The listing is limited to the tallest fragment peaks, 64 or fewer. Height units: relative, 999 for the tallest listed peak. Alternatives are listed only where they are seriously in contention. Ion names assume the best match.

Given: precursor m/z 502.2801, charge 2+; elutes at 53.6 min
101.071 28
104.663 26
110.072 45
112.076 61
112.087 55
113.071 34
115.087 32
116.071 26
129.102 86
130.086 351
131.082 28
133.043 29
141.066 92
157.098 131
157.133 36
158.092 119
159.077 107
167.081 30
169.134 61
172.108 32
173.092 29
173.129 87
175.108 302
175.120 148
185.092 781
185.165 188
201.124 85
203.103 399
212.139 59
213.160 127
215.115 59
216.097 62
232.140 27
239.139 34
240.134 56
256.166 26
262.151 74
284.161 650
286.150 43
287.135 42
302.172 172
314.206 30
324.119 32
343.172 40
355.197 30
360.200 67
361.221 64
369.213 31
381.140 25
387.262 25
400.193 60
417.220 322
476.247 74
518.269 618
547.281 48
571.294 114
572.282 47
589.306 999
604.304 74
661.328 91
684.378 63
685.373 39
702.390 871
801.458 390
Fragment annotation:
589.31  y7+
702.39  y8+
185.09  b2-H2O+
284.16  b3-H2O+
518.27  y6+
203.10  b2+
801.46  y9+
417.22  y5+
175.11  a2+
185.17  VL-CO internal
302.17  b3+
175.12  y1+
213.16  VL internal
158.09  y1-NH3+
571.29  y7-H2O+
159.08  TG internal
141.07  TG-H2O internal
173.13  TV-CO internal
201.12  TV internal
360.20  y4+
684.38  y8-H2O+
216.10  TGG internal
400.19  y5-NH3+
215.12  y2-NH3+
112.09  imm R-NH3
572.28  y7-NH3+
286.15  y3-NH3+
287.14  ATGG internal
343.17  y4-NH3+
314.21  TVL internal
173.09  AT internal
131.08  TG-CO internal
232.14  y2+
Potential peptides:
  TTVLATGGAGR | 0.99
Elemental formula: C41H74N14O15 | Precursor mass error: -0.2 ppm | Cleavages seen: 8 of 10 | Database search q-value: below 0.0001 | Precursor neutral mass: 1002.546 Da | Residues whose order the peaks leave open: G8-A9

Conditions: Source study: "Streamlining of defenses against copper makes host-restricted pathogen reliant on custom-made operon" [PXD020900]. This sample is of Bordetella bronchiseptica origin. Cleavage enzyme: trypsin. The mass spectrometer used for acquisition was Q Exactive.